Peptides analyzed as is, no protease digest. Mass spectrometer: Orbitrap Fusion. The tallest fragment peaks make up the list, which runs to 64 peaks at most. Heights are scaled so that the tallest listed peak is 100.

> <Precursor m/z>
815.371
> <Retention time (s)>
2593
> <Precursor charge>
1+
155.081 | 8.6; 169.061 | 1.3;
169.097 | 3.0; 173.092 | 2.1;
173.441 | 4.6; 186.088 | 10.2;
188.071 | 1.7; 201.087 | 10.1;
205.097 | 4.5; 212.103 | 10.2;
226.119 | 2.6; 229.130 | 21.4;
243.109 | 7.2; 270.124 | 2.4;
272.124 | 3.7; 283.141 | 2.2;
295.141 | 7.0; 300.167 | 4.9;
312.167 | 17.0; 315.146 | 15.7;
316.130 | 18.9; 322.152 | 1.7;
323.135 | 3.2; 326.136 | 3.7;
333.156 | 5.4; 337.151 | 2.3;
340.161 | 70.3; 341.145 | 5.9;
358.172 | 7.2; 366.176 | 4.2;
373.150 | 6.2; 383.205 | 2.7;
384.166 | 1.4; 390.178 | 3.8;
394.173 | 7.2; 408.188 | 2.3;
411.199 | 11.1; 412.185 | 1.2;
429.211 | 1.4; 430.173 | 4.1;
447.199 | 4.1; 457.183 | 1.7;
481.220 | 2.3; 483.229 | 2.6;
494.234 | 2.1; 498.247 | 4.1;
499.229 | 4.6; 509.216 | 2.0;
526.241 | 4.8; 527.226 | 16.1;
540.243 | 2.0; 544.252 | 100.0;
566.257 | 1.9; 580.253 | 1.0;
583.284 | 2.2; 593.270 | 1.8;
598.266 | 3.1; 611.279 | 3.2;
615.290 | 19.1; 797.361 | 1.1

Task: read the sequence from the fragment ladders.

The precursor's neutral mass is 814.364 Da, given m/z 815.371 and charge 1+.

Reading from the C-terminal end, the y series starts at water plus a proton (19.018):
y1 205.097: +186.079 = W
y2 333.156: +128.059 = Q
y3 390.178: +57.022 = G
y4 447.199: +57.021 = G
y5 544.252: +97.053 = P
y6 615.290: +71.038 = A
From the final y ion to the whole peptide (MH+): 200.08 = a mass that would fit A + E, or C + P

b series, read from the N-terminus, starting from a proton (1.007):
b2 201.087: +200.080 = a mass that would fit A + E, or C + P
b3 272.124: +71.037 = A
b(n) 611.279: +339.155 = a gap (residues unknown)
End of the b ladder to MH+ - H2O: 186.08 = W

Reading, N- to C-terminus: [gap 200.080]APGGQW (unresolved stretches are given as masses).

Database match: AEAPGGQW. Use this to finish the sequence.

200.080: AE, 200.080 by calculation
Calculated mass 814.361 Da; observed 814.364 Da.

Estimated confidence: very high, 99%
Interpreted peaks:
205.097: y1 +W
333.156: y2 +Q
390.178: y3 +G
447.199: y4 +G
544.252: y5 +P
615.290: y6 +A
201.087: b2 +AE
272.124: b3 +A
611.279: b7
315.146: y2-H2O
430.173: y4-NH3
527.226: y5-NH3
598.266: y6-NH3
408.188: b5-H2O
593.270: b7-H2O
173.092: a2
583.284: a7
797.361: prec-H2O
212.103: int. PGG
226.119: int. APG
243.109: int. GGQ
283.141: int. APGG
340.161: int. PGGQ